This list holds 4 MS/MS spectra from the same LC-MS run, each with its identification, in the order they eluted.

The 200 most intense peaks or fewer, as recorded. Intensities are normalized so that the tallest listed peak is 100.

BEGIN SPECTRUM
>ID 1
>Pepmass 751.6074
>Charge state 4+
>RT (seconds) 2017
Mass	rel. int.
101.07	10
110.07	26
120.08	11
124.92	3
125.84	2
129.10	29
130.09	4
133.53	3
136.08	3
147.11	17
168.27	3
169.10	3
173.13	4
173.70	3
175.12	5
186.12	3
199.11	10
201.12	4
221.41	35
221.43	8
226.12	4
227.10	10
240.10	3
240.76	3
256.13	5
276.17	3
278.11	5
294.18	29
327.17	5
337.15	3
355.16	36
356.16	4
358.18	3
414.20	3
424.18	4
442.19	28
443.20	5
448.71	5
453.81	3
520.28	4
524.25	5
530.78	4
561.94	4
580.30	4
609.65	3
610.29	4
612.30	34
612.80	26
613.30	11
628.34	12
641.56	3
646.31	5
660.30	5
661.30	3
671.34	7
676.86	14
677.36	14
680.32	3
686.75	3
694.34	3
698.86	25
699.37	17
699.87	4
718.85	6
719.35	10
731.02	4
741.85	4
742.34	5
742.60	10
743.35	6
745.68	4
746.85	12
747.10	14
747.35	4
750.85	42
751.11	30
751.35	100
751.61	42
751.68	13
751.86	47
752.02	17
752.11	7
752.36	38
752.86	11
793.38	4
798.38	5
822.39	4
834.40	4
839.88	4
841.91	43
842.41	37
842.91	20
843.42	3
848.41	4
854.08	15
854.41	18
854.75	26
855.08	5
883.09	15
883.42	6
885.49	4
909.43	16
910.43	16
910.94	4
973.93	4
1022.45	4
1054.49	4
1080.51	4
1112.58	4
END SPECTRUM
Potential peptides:
#1 [Acetyl]-EGQSPASQAGTQHPPAQATAHSQSSPEFK (prob. 0.90)
Modifications: acetylation on the N-terminus | Error: +8.3 ppm | Protein: Ras and Rab interactor 3 (RIN3, Q8TB24) | Order not fixed by the main ion series: E1-Q3, P5-Q12, P15-H21, P26-E27
Peaks accounted for:
Q immonium	101.07
H immonium	110.07
F immonium	120.08
y1-H2O	129.10
y1-NH3	130.09
y1	147.11
internal SPA	256.13
y2-H2O	276.17
y2	294.18
internal ASQA	358.18
y4	520.28
y6	694.34
precursor-H2O⁴⁺	747.10
precursor-H2O⁴⁺ 13C	747.35
y15²⁺	793.38
y7	822.39
y16²⁺	841.91
y16²⁺ 13C	842.41
y16²⁺ 13C2	842.91
y16²⁺ 13C3	843.42
y25³⁺	854.08
y25³⁺ 13C	854.41
y25³⁺ 13C2	854.75
y25³⁺ 13C3	855.08
y26³⁺	883.09
y26³⁺ 13C	883.42
y8	909.43
y17²⁺	910.43
y17²⁺ 13C	910.94
y21-NH3²⁺	1080.51

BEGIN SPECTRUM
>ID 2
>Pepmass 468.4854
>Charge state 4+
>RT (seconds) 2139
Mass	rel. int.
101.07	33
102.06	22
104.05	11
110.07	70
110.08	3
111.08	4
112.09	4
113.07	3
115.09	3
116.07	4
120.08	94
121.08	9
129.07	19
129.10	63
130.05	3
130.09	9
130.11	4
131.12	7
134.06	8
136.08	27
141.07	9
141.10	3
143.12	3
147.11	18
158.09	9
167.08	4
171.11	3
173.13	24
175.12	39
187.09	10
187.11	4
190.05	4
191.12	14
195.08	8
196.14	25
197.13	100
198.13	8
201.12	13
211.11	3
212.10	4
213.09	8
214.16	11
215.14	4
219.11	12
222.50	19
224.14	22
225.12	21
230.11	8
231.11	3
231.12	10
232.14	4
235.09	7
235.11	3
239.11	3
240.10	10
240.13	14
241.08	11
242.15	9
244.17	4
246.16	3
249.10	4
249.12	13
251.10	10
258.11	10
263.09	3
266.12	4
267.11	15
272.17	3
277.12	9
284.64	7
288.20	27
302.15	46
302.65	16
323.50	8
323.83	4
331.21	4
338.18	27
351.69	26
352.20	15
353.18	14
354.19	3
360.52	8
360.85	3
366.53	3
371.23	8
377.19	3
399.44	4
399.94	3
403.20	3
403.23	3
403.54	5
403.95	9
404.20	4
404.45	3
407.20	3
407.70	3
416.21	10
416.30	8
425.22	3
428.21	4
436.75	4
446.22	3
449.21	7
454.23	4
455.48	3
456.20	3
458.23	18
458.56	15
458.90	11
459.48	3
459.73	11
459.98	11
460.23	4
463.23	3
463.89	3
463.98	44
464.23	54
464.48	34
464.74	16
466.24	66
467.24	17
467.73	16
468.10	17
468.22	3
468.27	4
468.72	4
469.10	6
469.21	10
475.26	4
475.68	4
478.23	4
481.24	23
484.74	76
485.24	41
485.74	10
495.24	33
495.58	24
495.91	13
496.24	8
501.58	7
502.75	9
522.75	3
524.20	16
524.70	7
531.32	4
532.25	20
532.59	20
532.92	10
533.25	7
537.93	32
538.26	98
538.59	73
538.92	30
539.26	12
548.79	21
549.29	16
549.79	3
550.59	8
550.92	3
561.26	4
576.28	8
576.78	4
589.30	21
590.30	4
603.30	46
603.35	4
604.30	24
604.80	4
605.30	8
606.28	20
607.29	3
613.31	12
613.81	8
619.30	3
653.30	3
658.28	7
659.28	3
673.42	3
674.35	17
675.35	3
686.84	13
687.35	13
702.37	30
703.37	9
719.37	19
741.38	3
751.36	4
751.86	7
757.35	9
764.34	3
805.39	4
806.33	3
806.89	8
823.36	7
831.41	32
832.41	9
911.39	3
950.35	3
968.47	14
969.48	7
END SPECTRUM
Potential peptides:
#1 QLQEFEKHEVHQYR (prob. 0.99)
Modifications: none | Error: +0.2 ppm | Protein: Dual specificity protein phosphatase 22 (DUSP22, Q9NRW4) | Order not fixed by the main ion series: Q1-L2
Peaks accounted for:
a1	101.07
E immonium	102.06
H immonium	110.07
H immonium 13C	111.08
R-NH3 immonium	112.09
F immonium	120.08
F immonium 13C	121.08
Y immonium	136.08
y1-NH3	158.09
y1	175.12
a2	214.16
b2-H2O	224.14
b2-NH3	225.12
internal QE-CO	230.11
internal HE-CO	239.11
internal QE-H2O	240.10
b2	242.15
internal HE-H2O	249.10
internal EF-CO	249.12
internal QE	258.11
internal HQ	266.12
internal HE	267.11
internal EF	277.12
y4²⁺	302.15
y4²⁺ 13C	302.65
y7³⁺	323.50
y7³⁺ 13C	323.83
y2	338.18
y5²⁺	351.69
b3-H2O	352.20
b3-NH3	353.18
b3-NH3 13C	354.19
y6-H2O²⁺	407.20
y6²⁺	416.21
y3-NH3	449.21
y10³⁺	458.23
y10³⁺ 13C	458.56
y10³⁺ 13C2	458.90
precursor-H2O⁴⁺	463.98
precursor-NH3⁴⁺	464.23
precursor-NH3⁴⁺ 13C	464.48
precursor-NH3⁴⁺ 13C2	464.74
y3	466.24
y3 13C	467.24
b4-H2O	481.24
y7²⁺	484.74
y7²⁺ 13C	485.24
y7²⁺ 13C2	485.74
y8²⁺	548.79
y8²⁺ 13C	549.29
y8²⁺ 13C2	549.79
b9-H2O²⁺	576.28
b9-H2O²⁺ 13C	576.78
y4	603.30
y4 13C	604.30
y9²⁺	613.31
y9²⁺ 13C	613.81
y10²⁺	686.84
y10²⁺ 13C	687.35
y5	702.37
y5 13C	703.37
y11²⁺	751.36
y11²⁺ 13C	751.86
b6-H2O	757.35
y12-NH3²⁺	806.89
y6	831.41
y6 13C	832.41
y7	968.47
y7 13C	969.48

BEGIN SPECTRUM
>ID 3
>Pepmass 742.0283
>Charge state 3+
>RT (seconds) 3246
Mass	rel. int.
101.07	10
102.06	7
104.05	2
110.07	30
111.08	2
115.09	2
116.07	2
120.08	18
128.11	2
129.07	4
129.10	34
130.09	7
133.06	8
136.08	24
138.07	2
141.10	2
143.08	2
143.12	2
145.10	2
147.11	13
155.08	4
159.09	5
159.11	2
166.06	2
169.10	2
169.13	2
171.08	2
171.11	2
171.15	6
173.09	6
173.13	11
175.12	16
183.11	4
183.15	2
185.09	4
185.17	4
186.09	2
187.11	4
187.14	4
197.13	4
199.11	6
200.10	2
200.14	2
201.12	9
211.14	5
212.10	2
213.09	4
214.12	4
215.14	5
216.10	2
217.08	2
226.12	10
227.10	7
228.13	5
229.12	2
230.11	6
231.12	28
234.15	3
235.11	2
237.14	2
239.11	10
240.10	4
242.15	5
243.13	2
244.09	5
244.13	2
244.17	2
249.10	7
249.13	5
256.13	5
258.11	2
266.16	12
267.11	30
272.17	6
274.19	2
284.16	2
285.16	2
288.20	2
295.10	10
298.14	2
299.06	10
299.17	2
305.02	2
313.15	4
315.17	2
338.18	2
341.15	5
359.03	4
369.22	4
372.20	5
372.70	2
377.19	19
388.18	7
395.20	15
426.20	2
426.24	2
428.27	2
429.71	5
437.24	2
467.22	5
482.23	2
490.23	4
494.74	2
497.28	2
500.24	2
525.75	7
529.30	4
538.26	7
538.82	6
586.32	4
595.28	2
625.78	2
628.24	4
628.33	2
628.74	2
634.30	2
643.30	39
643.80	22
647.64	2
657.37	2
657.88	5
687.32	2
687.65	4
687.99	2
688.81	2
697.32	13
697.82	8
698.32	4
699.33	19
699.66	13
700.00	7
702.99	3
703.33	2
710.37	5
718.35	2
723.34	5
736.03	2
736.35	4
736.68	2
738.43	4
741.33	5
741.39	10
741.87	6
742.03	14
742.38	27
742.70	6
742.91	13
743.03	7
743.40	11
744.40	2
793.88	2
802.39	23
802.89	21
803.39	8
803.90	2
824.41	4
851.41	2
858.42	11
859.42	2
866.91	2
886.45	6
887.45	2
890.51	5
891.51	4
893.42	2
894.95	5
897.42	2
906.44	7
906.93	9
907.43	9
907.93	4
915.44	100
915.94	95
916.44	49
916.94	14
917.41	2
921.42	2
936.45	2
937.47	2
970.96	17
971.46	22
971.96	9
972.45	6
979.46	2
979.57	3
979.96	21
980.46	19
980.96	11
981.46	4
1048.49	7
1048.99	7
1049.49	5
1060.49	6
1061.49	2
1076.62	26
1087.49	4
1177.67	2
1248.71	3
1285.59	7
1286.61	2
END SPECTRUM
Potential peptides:
#1 KHEPEPLPHWDDWERPR (prob. 0.99)
Modifications: none | Error: +0.9 ppm | Protein: Protein-tyrosine kinase 6 (PTK6, Q13882) | Order not fixed by the main ion series: P8-D11, W13-E14
Peaks accounted for:
E immonium	102.06
H immonium	110.07
H immonium 13C	111.08
W immonium	159.09
y1	175.12
b2-NH3	249.13
b2	266.16
y2	272.17
y5²⁺	372.20
y5²⁺ 13C	372.70
b3-H2O	377.19
b3	395.20
y3	428.27
y6²⁺	429.71
internal PEPL	437.24
y10-NH3²⁺	688.81
y10²⁺	697.32
y10²⁺ 13C	697.82
y10²⁺ 13C2	698.32
y16³⁺	699.33
y16³⁺ 13C	699.66
y16³⁺ 13C2	700.00
b6	718.35
precursor-H2O³⁺	736.03
precursor-NH3³⁺	736.35
precursor-NH3³⁺ 13C	736.68
precursor³⁺	742.03
y12-NH3²⁺	793.88
y12²⁺	802.39
y12²⁺ 13C	802.89
y12²⁺ 13C2	803.39
y12²⁺ 13C3	803.90
y6	858.42
y6 13C	859.42
y13²⁺	866.91
y14-H2O²⁺	906.44
y14-NH3²⁺	906.93
y14-NH3²⁺ 13C	907.43
y14-NH3²⁺ 13C2	907.93
y14²⁺	915.44
y14²⁺ 13C	915.94
y14²⁺ 13C2	916.44
y14²⁺ 13C3	916.94
y15-H2O²⁺	970.96
y15-H2O²⁺ 13C	971.46
y15-H2O²⁺ 13C2	971.96
y15-H2O²⁺ 13C3	972.45
y15²⁺	979.96
y15²⁺ 13C	980.46
y15²⁺ 13C2	980.96
y15²⁺ 13C3	981.46
y16²⁺	1048.49
y16²⁺ 13C	1048.99
y16²⁺ 13C2	1049.49

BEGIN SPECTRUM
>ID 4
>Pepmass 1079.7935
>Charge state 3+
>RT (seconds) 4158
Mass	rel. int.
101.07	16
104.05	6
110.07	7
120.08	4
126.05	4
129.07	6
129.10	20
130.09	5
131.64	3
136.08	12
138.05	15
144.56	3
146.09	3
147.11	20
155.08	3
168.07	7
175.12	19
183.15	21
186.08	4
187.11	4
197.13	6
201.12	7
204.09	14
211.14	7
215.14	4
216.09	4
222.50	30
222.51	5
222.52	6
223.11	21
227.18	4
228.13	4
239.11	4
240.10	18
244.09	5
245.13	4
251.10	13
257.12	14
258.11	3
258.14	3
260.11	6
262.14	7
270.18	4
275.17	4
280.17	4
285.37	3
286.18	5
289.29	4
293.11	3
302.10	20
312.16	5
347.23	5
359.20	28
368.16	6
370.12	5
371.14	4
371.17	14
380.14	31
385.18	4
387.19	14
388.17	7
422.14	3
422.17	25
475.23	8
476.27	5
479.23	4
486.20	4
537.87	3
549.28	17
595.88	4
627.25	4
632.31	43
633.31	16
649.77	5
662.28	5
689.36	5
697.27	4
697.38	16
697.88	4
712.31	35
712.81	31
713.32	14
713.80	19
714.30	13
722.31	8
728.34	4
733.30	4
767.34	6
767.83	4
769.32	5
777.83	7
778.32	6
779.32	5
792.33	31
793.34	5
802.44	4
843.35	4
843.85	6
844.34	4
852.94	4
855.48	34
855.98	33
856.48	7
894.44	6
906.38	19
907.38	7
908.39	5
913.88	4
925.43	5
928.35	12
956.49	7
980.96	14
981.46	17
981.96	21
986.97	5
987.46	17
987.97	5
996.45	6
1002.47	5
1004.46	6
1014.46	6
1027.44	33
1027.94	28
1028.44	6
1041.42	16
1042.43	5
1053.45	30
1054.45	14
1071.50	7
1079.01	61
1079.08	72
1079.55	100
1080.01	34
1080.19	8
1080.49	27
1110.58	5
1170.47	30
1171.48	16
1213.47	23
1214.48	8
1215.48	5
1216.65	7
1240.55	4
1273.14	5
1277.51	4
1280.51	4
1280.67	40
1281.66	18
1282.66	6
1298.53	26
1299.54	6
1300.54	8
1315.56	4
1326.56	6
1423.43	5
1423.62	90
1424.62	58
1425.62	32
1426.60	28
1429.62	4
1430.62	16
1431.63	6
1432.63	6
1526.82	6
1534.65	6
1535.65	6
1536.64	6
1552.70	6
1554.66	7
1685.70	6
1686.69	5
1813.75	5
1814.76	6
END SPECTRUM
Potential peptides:
#1 ADDIC[Carbamidomethyl]DHTLEQQQMQPLC[Carbamidomethyl]FNC[Carbamidomethyl]PIC[Carbamidomethyl]DK picked at isotope +1 (prob. 0.90)
Modifications: carbamidomethylation on C5, carbamidomethylation on C18, carbamidomethylation on C21 and carbamidomethylation on C24 | Protein: Calcium-binding and coiled-coil domain-containing protein 2 (CALCOCO2, Q13137) | Order not fixed by the main ion series: A1-D3, I4-T8, P22-I23
Peaks accounted for:
Q immonium	101.07
M immonium	104.05
H immonium	110.07
F immonium	120.08
y1-H2O	129.10
y1-NH3	130.09
y1	147.11
internal PL-CO	183.15
internal TL-H2O	197.13
internal PL	211.14
internal TL	215.14
internal HT	239.11
internal EQ-H2O	240.10
internal QQ	257.12
internal EQ	258.11
internal QM	260.11
y2	262.14
b3	302.10
internal PLC[Carbamidomethyl]	371.17
internal QQQ	385.18
y6-NH3²⁺	388.17
y3	422.17
internal PIC[Carbamidomethyl]D	486.20
y5	632.31
y5 13C	633.31
b11²⁺	649.77
y11²⁺	712.31
y11²⁺ 13C	712.81
y11²⁺ 13C2	713.32
b12²⁺	713.80
b12²⁺ 13C	714.30
y12-H2O²⁺	767.34
y12-H2O²⁺ 13C	767.83
b13-NH3²⁺	769.32
b13²⁺	777.83
b13²⁺ 13C	778.32
y6	792.33
y6 13C	793.34
b14²⁺	843.35
y7	906.38
y7 13C	907.38
y7 13C2	908.39
b8	928.35
b9	1041.42
b9 13C	1042.43
y8	1053.45
y8 13C	1054.45
b10	1170.47
b10 13C	1171.48
y9	1213.47
y9 13C	1214.48
y9 13C2	1215.48
b11-H2O	1280.51
b11	1298.53
b11 13C	1299.54
b11 13C2	1300.54
y10	1326.56
y11	1423.62
y11 13C	1424.62
y11 13C2	1425.62
b12	1426.60
y12-NH3	1534.65
y12-NH3 13C	1535.65
b13	1554.66
b14	1685.70
b14 13C	1686.69
b15	1813.75
b15 13C	1814.76

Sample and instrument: The sample comes from Homo sapiens. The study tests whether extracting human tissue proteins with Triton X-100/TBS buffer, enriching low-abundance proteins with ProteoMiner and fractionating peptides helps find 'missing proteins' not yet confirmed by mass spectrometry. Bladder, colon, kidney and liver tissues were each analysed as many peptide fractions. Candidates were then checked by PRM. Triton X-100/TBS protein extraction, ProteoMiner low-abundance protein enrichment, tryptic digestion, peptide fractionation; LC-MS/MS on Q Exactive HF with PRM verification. The sample: material: bladder tissue; method: LC-MS/MS, Q Exactive HF. Digestion enzyme: trypsin. Frag. method: HCD.